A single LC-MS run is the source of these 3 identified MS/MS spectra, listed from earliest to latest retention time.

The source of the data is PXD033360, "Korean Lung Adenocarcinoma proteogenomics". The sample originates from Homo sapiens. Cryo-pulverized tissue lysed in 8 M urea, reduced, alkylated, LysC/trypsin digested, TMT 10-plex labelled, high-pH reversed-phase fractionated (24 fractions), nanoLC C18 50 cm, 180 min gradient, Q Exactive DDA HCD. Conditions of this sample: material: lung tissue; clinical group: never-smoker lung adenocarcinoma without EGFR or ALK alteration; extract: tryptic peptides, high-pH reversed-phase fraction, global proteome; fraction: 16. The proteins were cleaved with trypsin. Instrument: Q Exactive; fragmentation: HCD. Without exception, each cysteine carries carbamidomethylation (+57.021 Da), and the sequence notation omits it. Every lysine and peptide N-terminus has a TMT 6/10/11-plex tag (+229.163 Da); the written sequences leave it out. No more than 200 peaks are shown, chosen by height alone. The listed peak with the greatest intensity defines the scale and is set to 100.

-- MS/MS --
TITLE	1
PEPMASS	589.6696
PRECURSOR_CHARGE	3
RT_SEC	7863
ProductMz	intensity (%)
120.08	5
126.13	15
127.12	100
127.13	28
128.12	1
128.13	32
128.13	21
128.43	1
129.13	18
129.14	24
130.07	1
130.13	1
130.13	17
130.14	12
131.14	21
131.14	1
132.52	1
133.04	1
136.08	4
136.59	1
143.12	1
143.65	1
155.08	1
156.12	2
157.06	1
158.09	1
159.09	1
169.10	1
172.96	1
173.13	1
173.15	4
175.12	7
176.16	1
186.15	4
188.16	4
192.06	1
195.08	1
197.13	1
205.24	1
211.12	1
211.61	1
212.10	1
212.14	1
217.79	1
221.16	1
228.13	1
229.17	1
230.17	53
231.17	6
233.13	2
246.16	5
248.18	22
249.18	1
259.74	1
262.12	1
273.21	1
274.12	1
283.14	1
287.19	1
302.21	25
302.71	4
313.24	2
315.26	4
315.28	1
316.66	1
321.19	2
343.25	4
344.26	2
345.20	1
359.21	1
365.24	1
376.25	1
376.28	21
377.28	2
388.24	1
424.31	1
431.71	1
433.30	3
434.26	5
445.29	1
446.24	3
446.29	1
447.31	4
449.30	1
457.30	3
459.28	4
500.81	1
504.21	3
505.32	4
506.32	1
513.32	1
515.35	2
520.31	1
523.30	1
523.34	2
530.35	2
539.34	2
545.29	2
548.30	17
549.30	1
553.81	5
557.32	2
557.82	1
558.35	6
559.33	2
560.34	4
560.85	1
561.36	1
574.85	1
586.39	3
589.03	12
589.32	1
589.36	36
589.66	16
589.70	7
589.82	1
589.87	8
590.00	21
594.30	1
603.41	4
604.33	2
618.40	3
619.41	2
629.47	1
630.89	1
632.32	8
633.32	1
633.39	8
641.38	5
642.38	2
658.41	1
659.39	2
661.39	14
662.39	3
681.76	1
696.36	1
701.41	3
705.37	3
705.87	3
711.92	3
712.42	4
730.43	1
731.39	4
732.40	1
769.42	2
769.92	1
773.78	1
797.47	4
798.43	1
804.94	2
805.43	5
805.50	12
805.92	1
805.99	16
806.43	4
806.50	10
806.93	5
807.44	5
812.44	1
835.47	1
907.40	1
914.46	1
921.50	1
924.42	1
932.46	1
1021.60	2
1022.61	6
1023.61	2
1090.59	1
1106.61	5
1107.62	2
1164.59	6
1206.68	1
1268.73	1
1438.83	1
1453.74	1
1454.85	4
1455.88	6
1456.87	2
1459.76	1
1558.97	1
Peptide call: GFNLPYQDARK
Confidence: 0.98
Mods: only the fixed ones
Calculated mass: 1765.9881 Da
Cleavages seen: 7 of 10
Fragment matches:
  376.28 y_1
  603.41 y_3
  302.21 y_3^2+
  1106.61 y_7
  553.81 y_7^2+
  287.19 b_1
  434.26 b_2
  548.30 b_3
  661.39 b_4
  921.50 b_6
  1164.59 b_8
  696.36 b_10^2+
  515.35 y_2-17
  586.39 y_3-17
  701.41 y_4-17
  545.29 y_7-17^2+
  520.31 a_3
  633.39 a_4
  504.21 internal PYQD
  120.08 imm(F)
  136.08 imm(Y)
  230.17 tag ion
  126.13 tag reporter
  127.12 tag reporter
  127.13 tag reporter
  128.12 tag reporter
  128.13 tag reporter
  128.13 tag reporter
  129.13 tag reporter
  129.14 tag reporter
  130.13 tag reporter
  130.13 tag reporter
  130.14 tag reporter
  131.14 tag reporter
  131.14 tag reporter
  231.17 tag ion isotope
  302.71 y_3^2+ isotope
  377.28 y_1 isotope
  549.30 b_3 isotope
  662.39 b_4 isotope

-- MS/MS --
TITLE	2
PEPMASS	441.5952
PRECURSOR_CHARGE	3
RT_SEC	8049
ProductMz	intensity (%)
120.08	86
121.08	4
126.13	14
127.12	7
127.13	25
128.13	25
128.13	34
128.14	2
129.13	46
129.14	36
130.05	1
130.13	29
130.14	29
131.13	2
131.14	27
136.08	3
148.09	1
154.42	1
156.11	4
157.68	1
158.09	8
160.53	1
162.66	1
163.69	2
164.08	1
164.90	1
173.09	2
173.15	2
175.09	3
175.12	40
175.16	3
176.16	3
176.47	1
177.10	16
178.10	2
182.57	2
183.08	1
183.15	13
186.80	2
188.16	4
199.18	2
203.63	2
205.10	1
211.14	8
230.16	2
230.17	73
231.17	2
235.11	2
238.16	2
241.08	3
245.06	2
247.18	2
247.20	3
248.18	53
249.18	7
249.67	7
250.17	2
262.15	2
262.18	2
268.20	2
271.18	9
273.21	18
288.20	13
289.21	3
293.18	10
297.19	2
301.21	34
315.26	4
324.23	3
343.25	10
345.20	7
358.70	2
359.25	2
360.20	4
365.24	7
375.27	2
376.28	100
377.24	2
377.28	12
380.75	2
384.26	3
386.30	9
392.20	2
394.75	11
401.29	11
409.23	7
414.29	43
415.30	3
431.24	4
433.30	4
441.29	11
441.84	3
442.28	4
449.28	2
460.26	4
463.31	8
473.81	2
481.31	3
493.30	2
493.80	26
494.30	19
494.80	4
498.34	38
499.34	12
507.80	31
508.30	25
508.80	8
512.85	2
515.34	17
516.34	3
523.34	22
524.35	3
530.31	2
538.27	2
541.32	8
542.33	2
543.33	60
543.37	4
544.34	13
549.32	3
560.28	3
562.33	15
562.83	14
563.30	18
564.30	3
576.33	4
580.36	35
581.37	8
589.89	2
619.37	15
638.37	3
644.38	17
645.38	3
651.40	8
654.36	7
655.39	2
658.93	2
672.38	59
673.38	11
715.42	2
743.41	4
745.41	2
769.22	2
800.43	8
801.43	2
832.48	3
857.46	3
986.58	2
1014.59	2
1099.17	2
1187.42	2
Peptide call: ALEEAGFK
Confidence: 0.99
Mods: only the fixed ones
Calculated mass: 1321.7647 Da
Cleavages seen: 7 of 7
Fragment matches:
  376.28 y_1
  523.34 y_2
  262.18 y_2^2+
  580.36 y_3
  651.40 y_4
  301.21 b_1
  414.29 b_2
  543.33 b_3
  672.38 b_4
  743.41 b_5
  800.43 b_6
  359.25 y_1-17
  654.36 b_4-18
  273.21 a_1
  386.30 a_2
  515.34 a_3
  644.38 a_4
  715.42 a_5
  177.10 internal GF-28
  205.10 internal GF
  120.08 imm(F)
  230.17 tag ion
  126.13 tag reporter
  127.12 tag reporter
  127.13 tag reporter
  128.13 tag reporter
  128.13 tag reporter
  129.13 tag reporter
  129.14 tag reporter
  130.13 tag reporter
  130.14 tag reporter
  131.13 tag reporter
  131.14 tag reporter
  121.08 imm(F) isotope
  178.10 internal GF-28 isotope
  231.17 tag ion isotope
  377.28 y_1 isotope
  415.30 b_2 isotope
  516.34 a_3 isotope
  524.35 y_2 isotope
  544.34 b_3 isotope
  581.37 y_3 isotope
  645.38 a_4 isotope
  673.38 b_4 isotope
  801.43 b_6 isotope

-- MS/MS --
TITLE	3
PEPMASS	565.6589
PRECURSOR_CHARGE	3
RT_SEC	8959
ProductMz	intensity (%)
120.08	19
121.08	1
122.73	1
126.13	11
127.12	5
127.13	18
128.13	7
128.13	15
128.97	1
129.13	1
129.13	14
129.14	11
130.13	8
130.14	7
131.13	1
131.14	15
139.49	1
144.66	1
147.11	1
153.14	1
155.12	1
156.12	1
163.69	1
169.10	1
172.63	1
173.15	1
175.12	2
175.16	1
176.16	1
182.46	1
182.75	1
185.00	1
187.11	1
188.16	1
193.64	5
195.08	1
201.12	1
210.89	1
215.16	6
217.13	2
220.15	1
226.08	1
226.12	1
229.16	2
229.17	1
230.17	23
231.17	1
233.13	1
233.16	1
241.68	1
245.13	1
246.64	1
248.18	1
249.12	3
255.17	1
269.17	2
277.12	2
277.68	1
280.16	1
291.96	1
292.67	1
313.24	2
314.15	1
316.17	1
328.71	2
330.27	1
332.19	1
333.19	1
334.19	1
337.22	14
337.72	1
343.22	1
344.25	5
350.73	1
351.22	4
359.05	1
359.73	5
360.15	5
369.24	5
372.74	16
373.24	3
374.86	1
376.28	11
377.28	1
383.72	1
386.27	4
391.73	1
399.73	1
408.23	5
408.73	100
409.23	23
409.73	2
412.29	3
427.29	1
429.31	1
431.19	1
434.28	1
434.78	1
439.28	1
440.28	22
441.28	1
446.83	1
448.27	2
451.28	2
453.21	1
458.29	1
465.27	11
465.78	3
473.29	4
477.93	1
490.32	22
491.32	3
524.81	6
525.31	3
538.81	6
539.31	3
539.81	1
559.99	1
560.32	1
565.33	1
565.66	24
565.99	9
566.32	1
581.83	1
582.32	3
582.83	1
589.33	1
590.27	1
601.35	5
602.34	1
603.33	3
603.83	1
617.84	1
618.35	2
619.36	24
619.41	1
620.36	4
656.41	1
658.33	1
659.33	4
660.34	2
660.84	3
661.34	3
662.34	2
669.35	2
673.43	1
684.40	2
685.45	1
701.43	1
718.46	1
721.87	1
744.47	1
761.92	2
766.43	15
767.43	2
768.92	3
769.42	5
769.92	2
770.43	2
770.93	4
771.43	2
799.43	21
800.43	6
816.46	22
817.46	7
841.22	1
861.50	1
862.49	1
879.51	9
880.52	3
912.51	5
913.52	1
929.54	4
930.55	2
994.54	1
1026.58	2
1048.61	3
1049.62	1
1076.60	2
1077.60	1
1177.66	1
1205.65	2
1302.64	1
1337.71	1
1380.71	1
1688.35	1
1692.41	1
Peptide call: RAPFDLFENK
Confidence: 0.99
Mods: only the fixed ones
Calculated mass: 1693.9557 Da
Cleavages seen: 9 of 9
Fragment matches:
  376.28 y_1
  490.32 y_2
  619.36 y_3
  766.43 y_4
  383.72 y_4^2+
  879.51 y_5
  994.54 y_6
  386.27 b_1
  193.64 b_1^2+
  229.16 b_2^2+
  277.68 b_3^2+
  701.43 b_4
  351.22 b_4^2+
  816.46 b_5
  408.73 b_5^2+
  929.54 b_6
  465.27 b_6^2+
  1076.60 b_7
  538.81 b_7^2+
  1205.65 b_8
  603.33 b_8^2+
  660.34 b_9^2+
  473.29 y_2-17
  601.35 y_3-18
  602.34 y_3-17
  861.50 y_5-18
  862.49 y_5-17
  440.28 b_2-17
  220.15 b_2-18^2+
  269.17 b_3-17^2+
  684.40 b_4-17
  799.43 b_5-17
  399.73 b_5-18^2+
  912.51 b_6-17
  429.31 a_2
  673.43 a_4
  1048.61 a_7
  1177.66 a_8
  559.99 parent-17^3+
  565.66 parent^3+
  169.10 internal AP
  217.13 internal PF-28
  245.13 internal PF
  249.12 internal FE-28
  277.12 internal FE
  316.17 internal APF
  360.15 internal PFD
  431.19 internal APFD
  120.08 imm(F)
  230.17 tag ion
  126.13 tag reporter
  127.12 tag reporter
  127.13 tag reporter
  128.13 tag reporter
  128.13 tag reporter
  129.13 tag reporter
  129.13 tag reporter
  129.14 tag reporter
  130.13 tag reporter
  130.14 tag reporter
  131.13 tag reporter
  131.14 tag reporter
  121.08 imm(F) isotope
  231.17 tag ion isotope
  377.28 y_1 isotope
  409.23 b_5^2+ isotope
  409.73 b_5^2+ 2nd isotope
  441.28 b_2-17 isotope
  465.78 b_6^2+ isotope
  491.32 y_2 isotope
  539.31 b_7^2+ isotope
  539.81 b_7^2+ 2nd isotope
  560.32 parent-17^3+ isotope
  565.99 parent^3+ isotope
  566.32 parent^3+ 2nd isotope
  603.83 b_8^2+ isotope
  620.36 y_3 isotope
  660.84 b_9^2+ isotope
  661.34 b_9^2+ 2nd isotope
  767.43 y_4 isotope
  800.43 b_5-17 isotope
  817.46 b_5 isotope
  880.52 y_5 isotope
  913.52 b_6-17 isotope
  930.55 b_6 isotope
  1049.62 a_7 isotope
  1077.60 b_7 isotope